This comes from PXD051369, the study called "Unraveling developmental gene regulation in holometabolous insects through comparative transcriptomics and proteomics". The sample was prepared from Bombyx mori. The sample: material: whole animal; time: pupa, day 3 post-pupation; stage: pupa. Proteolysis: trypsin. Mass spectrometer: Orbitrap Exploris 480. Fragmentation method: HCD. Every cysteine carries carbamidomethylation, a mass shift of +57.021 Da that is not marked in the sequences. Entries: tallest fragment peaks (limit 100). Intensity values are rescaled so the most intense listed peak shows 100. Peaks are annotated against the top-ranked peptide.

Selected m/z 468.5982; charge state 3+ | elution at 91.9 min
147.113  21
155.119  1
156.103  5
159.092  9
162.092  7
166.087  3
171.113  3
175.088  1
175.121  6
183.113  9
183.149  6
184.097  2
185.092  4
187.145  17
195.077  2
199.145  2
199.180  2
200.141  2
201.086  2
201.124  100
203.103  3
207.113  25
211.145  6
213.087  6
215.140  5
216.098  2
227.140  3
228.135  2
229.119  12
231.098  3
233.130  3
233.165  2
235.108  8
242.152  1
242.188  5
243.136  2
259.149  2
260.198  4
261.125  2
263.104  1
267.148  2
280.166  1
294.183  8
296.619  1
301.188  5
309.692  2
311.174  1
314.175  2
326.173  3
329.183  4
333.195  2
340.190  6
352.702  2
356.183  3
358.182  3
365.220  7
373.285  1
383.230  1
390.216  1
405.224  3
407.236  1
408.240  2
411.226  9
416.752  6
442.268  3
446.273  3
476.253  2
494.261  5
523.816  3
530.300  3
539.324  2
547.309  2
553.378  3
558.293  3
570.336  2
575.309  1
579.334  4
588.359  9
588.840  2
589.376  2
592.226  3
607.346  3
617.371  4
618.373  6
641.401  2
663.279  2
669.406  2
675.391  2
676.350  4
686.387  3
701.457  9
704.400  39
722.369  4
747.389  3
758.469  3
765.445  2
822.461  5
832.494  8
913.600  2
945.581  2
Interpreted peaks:
147.113	y1
294.183	y2
365.220	y3
183.113	y3(2+)
494.261	y4
607.346	y5
704.400	y6
352.702	y6(2+)
832.494	y7
416.752	y7(2+)
945.581	y8
523.816	y9(2+)
229.119	b2
476.253	y4-H2O
686.387	y6-H2O
408.240	y7-NH3(2+)
579.334	y10-H2O(2+)
390.216	b7-H2O(2+)
201.124	a2
183.149	int. PL-CO
187.145	int. TL-CO
201.086	int. EA
203.103	int. ET-CO
211.145	int. PL
213.087	int. ET-H2O
215.140	int. TL
231.098	int. ET
242.188	int. LK
243.136	int. LE
314.175	int. LEA
340.190	int. PLE
411.226	int. PLEA
558.293	int. PLEAF
Suggested sequence: DLETLKPLEAFK
Certainty: 99%
Not ruled out: -
Modified residues: none
Explained intensity: 58%
Cleavages seen: 10 of 11
Measured neutral mass: 1402.773 Da